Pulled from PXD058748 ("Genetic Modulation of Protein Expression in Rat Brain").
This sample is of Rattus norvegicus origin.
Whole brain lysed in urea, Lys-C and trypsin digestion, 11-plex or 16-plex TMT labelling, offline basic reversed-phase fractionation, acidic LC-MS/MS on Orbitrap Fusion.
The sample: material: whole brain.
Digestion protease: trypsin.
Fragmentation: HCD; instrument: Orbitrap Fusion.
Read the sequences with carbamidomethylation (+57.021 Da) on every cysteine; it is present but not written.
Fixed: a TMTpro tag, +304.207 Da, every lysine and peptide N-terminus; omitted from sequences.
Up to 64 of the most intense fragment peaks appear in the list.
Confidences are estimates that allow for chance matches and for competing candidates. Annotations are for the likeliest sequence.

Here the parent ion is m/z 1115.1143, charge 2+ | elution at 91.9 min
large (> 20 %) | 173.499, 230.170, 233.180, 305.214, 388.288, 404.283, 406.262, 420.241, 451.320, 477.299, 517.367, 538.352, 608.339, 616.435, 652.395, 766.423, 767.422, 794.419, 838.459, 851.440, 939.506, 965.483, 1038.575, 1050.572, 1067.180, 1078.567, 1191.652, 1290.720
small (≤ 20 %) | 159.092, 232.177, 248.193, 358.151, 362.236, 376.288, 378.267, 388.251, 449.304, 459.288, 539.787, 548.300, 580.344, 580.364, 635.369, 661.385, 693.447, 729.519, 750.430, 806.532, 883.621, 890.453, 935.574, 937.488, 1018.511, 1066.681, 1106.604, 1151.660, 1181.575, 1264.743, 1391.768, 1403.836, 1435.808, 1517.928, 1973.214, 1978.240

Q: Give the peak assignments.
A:
  451.320 y1
  538.352 y2
  652.395 y3
  767.422 y4
  838.459 y5
  939.506 y6
  1038.575 y7
  1151.660 y8
  1264.743 y9
  1435.808 y11
  406.262 b1
  477.299 b2
  608.339 b3
  794.419 b4
  851.440 b5
  965.483 b6
  1078.567 b7
  1191.652 b8
  1290.720 b9
  1391.768 b10
  635.369 y3-NH3
  459.288 b2-H2O
  378.267 a1
  449.304 a2
  580.344 a3
  766.423 a4
  937.488 a6
  1050.572 a7
  1106.604 precursor-NH3++
  358.151 int(WGN)
  159.092 Imm-W
  305.214 tag ion

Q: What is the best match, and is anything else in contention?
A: TAMWGNLLVTADNSK
Certainty: 99%

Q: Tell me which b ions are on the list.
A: b1, b2, b3, b4, b5, b6, b7, b8, b9 and b10.

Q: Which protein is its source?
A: Sodium-driven chloride bicarbonate exchanger (Slc4a10, Q80ZA5), residues 1090 to 1104.

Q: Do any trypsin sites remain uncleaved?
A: None were missed.

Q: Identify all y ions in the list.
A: y1, y2, y3, y4, y5, y6, y7, y8, y9 and y11.